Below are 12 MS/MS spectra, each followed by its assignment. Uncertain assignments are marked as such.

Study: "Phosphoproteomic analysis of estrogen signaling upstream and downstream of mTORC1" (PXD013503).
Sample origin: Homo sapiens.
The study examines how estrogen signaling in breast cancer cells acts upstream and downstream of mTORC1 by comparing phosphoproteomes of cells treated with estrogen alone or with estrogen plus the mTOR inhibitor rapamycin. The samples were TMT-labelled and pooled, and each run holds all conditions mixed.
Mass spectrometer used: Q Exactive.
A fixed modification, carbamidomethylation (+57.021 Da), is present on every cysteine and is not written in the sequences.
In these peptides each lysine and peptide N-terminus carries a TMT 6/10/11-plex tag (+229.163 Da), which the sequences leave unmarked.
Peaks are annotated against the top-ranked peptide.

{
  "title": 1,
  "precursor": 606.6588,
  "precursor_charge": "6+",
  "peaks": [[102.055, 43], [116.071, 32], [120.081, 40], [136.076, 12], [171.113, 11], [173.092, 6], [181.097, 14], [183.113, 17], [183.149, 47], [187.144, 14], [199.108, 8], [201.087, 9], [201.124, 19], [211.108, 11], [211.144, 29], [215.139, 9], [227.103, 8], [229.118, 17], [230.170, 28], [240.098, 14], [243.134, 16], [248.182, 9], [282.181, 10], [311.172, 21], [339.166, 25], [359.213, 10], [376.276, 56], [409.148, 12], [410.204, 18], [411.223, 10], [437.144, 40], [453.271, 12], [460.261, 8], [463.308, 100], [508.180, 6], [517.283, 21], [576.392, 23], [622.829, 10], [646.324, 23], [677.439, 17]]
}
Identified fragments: no assignments
Candidate peptides: not identified
Neutral mass: 3633.909 Da

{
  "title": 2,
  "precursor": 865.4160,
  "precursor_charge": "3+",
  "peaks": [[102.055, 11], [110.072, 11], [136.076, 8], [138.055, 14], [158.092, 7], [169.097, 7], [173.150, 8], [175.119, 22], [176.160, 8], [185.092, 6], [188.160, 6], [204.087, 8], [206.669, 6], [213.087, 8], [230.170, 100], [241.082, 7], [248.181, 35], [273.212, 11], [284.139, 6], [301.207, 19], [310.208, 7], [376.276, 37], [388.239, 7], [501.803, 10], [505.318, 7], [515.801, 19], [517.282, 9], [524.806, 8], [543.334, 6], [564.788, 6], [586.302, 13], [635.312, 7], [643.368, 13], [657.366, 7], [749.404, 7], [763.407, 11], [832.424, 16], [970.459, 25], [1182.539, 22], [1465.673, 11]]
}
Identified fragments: no assignments
Candidate peptides: not identified
Neutral mass: 2593.226 Da

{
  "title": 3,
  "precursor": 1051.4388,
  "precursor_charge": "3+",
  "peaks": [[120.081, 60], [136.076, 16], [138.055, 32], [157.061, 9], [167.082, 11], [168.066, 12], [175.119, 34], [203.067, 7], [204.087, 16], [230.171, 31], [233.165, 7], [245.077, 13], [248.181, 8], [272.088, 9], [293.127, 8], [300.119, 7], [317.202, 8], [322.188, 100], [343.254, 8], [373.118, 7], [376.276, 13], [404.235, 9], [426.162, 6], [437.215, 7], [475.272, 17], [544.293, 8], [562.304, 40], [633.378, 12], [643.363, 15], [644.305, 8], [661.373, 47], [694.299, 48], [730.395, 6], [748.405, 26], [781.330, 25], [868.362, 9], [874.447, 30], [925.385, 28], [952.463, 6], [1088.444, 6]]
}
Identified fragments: no assignments
Candidate peptides: no peptide assigned
Neutral mass: 3151.295 Da

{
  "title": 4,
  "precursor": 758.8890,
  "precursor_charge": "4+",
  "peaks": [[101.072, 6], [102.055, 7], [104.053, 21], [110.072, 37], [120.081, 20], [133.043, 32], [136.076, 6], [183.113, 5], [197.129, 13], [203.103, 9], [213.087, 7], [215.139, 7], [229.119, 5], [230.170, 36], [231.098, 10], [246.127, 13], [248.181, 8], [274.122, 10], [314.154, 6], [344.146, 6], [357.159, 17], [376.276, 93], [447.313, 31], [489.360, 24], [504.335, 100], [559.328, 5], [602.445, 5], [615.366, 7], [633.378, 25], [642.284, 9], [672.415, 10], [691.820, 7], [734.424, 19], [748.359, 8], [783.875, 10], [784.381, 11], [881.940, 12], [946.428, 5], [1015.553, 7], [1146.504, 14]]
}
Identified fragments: imm(E) = 102.055 | imm(M) = 104.053 | imm(H) = 110.072 | imm(C(cam)) = 133.043 | LT-H2O internal = 197.129 | TE-CO internal = 203.103 | TE-H2O internal = 213.087 | LT internal = 215.139 | intact tag = 230.170 | TE internal = 231.098 | LC-CO internal = 246.127 | LC internal = 274.122 | y1 = 376.276 | y2 = 447.313 | y3 = 504.335 | a3 = 559.328 | y4-H2O = 615.366 | y4 = 633.378 | b9^2 = 642.284 | b10^2 = 691.820 | y5 = 734.424 | b11^2 = 748.359 | b12^2 = 783.875 | b12^2 iso1 = 784.381 | b14-H2O^2 = 881.940 | b6 = 946.428 | b8 = 1146.504
Candidate peptides: {"VEEEDDAEHVLALTMLCLTEGAK isolated at M+1": "very strong"}
Elemental formula: C124[13C]8H217N29[15N]2O45S2
Backbone bonds with an ion: 11 of 22
Neutral mass: 3031.527 Da (M+1 peak)

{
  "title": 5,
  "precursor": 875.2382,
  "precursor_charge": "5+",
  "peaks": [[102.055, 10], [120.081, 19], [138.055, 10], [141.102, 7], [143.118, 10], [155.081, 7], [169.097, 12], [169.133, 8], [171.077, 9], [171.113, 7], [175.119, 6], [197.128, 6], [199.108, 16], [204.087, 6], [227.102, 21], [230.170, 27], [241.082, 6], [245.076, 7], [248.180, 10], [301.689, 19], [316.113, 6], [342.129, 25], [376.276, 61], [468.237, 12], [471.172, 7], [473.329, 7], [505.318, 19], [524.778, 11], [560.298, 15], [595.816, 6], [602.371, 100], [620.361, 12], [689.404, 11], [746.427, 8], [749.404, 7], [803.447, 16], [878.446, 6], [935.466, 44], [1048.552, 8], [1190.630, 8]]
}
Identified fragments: no assignments
Candidate peptides: no confident match
Neutral mass: 4371.155 Da

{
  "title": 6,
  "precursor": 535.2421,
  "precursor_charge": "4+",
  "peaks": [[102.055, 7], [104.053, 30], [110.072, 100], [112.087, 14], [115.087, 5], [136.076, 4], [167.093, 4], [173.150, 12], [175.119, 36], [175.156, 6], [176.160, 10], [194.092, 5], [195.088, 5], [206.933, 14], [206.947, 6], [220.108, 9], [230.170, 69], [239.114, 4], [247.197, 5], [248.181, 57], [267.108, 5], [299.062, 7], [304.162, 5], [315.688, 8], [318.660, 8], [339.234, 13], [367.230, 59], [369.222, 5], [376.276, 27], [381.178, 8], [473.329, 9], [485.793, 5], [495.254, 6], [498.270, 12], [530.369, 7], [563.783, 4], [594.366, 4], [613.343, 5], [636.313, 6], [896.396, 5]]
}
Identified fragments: imm(E) = 102.055 | imm(M) = 104.053 | imm(H) = 110.072 | imm(R-NH3) = 112.087 | y1 = 175.119 | intact tag = 230.170 | HT internal = 239.114 | EH internal = 267.108 | y2 = 304.162 | y5^2 = 315.688 | a1 = 339.234 | b1 = 367.230 | y8^2 = 495.254 | b2 = 498.270 | y9^2 = 563.783 | y5-NH3 = 613.343
Candidate peptides: {"HMS(ph)SMEHTEEGLRER": "weak", "HMSS(ph)MEHTEEGLRER": "very weak"}
The peaks do not settle the modification site.
Neutral mass: 2136.939 Da

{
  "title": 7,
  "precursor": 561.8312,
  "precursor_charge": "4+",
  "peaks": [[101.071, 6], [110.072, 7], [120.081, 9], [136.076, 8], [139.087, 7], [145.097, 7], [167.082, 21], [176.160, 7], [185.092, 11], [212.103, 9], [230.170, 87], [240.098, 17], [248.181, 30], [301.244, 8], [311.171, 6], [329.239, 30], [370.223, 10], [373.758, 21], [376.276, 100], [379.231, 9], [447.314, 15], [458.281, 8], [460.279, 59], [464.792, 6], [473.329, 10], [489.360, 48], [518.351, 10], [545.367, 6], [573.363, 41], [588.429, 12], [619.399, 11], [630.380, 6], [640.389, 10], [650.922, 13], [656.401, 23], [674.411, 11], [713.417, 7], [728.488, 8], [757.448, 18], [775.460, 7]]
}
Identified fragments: intact tag = 230.170 | a1 = 301.244 | b1 = 329.239 | y1 = 376.276 | b2 = 460.279 | y2 = 489.360 | a3 = 545.367 | b3 = 573.363 | y3 = 588.429 | y9-H3PO4^2 = 650.922 | b4-H2O = 656.401 | b4 = 674.411 | y5-H3PO4 = 728.488 | b5-H2O = 757.448 | b5 = 775.460
Candidate peptides: {"VMLTTAGGTKGT(ph)VIK": "moderate", "VMLTTAGGT(ph)KGTVIK": "very weak"}
The peaks do not settle the modification site.
Neutral mass: 2243.296 Da

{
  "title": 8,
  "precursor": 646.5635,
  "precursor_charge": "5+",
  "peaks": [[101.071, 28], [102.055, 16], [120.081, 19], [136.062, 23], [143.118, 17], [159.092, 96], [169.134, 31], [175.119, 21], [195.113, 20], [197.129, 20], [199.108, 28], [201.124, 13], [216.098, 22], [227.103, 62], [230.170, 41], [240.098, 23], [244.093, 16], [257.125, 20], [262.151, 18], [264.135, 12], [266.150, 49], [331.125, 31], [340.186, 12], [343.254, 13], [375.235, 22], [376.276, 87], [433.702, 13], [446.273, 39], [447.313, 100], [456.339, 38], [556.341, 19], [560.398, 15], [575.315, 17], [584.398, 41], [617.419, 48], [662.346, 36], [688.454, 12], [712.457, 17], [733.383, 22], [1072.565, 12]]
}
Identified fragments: no assignments
Candidate peptides: no confident match
Neutral mass: 3227.781 Da

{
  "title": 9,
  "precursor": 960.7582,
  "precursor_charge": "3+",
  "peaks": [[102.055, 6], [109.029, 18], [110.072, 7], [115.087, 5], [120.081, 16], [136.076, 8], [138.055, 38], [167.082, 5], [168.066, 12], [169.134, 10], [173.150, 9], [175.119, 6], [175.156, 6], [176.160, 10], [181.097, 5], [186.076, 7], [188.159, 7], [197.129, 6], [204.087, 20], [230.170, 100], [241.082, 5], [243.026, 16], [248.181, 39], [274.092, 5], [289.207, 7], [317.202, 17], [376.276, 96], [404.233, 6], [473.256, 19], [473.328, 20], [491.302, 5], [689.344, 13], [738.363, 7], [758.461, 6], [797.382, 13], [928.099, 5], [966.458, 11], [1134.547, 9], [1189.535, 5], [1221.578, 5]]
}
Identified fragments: imm(F) = 120.081 | imm(Y) = 136.076 | intact tag = 230.170 | a1 = 289.207 | b1 = 317.202 | y1 = 376.276 | b2 = 404.233 | b3-H3PO4 = 473.256 | y2 = 491.302 | y10^2 = 689.344 | y4 = 738.363 | y12^2 = 797.382 | parent-H3PO4^3 = 928.099 | y6 = 966.458 | y8 = 1134.547 | b9-H3PO4 = 1189.535 | y9 = 1221.578
Candidate peptides: {"SSS(ph)GYFSFDTDRSPAPMSCDK": "moderate", "SSSGYFS(ph)FDTDRSPAPMSCDK": "very weak"}
The peaks do not settle the modification site.
Neutral mass: 2879.253 Da

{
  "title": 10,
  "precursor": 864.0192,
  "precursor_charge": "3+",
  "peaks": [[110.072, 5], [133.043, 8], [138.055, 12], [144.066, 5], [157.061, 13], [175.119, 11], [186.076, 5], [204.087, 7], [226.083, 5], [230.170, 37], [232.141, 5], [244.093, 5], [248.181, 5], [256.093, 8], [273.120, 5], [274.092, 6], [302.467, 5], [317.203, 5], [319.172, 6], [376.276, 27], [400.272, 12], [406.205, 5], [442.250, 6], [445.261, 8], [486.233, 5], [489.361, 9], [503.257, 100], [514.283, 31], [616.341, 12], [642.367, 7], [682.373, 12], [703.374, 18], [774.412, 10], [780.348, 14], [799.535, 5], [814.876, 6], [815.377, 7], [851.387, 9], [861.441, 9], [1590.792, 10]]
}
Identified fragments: no assignments
Candidate peptides: none found
Neutral mass: 2589.036 Da

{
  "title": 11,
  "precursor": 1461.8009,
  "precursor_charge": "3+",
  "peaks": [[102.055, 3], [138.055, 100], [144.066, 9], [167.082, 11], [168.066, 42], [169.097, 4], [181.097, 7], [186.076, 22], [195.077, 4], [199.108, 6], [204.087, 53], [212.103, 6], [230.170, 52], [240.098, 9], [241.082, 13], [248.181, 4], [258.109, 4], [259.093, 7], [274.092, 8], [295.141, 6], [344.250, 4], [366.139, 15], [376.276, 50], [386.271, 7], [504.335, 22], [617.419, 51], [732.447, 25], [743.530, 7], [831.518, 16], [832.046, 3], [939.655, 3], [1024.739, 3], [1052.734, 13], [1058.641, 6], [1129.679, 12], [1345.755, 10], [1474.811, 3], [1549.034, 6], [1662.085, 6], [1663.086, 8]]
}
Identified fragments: no assignments
Candidate peptides: none found
Neutral mass: 4382.381 Da

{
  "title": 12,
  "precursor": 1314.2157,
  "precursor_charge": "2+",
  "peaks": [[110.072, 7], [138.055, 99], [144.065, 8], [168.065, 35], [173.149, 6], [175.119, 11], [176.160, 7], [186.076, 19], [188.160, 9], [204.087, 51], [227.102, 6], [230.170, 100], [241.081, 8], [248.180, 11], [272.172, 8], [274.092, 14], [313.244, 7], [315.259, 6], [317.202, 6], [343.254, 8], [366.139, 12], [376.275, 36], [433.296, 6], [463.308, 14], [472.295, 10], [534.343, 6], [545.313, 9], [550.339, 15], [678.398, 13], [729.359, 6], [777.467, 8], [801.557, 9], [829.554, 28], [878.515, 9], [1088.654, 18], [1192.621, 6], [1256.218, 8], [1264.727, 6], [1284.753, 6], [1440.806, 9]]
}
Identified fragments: no assignments
Candidate peptides: no confident match
Neutral mass: 2626.417 Da